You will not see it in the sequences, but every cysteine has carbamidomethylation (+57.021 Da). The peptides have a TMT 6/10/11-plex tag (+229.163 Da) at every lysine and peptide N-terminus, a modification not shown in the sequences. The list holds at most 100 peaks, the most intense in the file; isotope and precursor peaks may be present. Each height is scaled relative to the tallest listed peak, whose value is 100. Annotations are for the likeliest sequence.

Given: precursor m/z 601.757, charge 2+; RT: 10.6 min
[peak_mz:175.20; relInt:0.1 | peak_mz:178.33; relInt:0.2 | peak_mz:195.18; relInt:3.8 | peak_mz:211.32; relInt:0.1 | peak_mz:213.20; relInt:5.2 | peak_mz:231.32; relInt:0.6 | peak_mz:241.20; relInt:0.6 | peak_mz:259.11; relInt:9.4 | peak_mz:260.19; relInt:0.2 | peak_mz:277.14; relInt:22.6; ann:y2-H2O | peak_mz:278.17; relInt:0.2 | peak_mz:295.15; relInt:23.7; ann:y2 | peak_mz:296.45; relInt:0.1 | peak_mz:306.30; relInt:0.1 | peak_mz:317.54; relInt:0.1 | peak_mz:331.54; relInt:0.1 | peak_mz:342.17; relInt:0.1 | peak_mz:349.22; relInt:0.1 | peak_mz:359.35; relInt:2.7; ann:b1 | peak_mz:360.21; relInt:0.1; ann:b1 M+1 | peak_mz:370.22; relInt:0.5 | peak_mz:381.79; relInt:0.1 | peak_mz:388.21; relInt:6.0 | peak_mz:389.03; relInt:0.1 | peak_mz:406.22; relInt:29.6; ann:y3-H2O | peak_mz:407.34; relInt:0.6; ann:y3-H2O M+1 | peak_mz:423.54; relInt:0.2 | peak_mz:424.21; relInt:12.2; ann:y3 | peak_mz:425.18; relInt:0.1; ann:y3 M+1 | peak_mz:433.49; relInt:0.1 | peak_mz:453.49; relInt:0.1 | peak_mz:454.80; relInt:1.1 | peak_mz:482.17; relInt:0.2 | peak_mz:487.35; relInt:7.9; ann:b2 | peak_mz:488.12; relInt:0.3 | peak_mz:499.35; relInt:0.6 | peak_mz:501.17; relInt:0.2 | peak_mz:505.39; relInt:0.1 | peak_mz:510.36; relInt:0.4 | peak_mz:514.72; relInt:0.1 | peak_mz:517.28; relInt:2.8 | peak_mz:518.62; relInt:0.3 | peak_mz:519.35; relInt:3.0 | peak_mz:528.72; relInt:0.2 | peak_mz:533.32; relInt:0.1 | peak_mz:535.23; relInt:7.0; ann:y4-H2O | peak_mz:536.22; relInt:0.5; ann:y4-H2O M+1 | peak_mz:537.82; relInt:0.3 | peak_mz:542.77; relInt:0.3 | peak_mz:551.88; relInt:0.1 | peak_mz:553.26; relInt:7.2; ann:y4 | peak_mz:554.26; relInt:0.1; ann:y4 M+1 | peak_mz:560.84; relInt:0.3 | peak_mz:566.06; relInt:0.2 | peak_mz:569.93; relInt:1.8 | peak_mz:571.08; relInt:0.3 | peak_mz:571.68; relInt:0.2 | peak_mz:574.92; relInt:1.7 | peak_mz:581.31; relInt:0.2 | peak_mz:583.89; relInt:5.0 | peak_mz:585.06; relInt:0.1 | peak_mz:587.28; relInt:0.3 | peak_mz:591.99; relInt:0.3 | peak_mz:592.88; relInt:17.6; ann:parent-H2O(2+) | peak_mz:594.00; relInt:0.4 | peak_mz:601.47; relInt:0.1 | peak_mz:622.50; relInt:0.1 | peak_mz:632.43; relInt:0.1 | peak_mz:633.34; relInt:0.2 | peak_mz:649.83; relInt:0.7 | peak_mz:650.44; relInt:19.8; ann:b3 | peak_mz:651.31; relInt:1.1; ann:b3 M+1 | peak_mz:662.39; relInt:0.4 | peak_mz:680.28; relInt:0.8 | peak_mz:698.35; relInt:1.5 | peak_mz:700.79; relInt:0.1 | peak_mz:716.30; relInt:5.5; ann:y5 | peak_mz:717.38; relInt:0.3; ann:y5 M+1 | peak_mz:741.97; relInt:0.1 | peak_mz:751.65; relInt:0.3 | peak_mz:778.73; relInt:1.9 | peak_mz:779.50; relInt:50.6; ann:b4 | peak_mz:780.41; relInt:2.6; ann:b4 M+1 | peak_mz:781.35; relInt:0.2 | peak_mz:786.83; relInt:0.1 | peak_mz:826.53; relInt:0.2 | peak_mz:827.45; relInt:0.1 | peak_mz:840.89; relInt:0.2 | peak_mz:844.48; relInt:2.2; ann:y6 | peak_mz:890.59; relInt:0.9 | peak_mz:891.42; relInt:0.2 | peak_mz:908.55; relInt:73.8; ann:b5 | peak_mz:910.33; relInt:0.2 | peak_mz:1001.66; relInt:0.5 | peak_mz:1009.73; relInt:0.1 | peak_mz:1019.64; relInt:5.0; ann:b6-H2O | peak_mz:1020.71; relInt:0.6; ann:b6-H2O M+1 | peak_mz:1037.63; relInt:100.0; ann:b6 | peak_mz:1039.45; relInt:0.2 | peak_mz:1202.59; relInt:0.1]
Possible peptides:
1) EQYEEEM[+15.9949] | 99%
Theoretical neutral mass: 1201.5012 Da
Cleavages seen: 6 of 6
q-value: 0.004
Protein: Myosin-6 (Myh6, Q02566)
Species: Mus musculus
Cleavage: one end was not made by the enzyme
Order not shown by the fragments: none

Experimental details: Origin (species): Mus musculus. Cross-sectional aging study of hearts from genetically diverse Diversity Outbred mice at 6, 12 and 18 months of age, combining transcriptome and TMT proteome data to find age-related changes and genetic loci modulating them. Ten mice of mixed age and sex were labelled per TMT 10-plex batch, and each batch was fractionated. Experimental condition: strain: Diversity Outbred; material: heart; mixed in run: 10 mice of ages 6, 12 and 18 months, both sexes. Cleavage enzyme: trypsin. Fragmentation: CID; instrument: Orbitrap Fusion. Expect fragment mass errors of up to 0.5 m/z.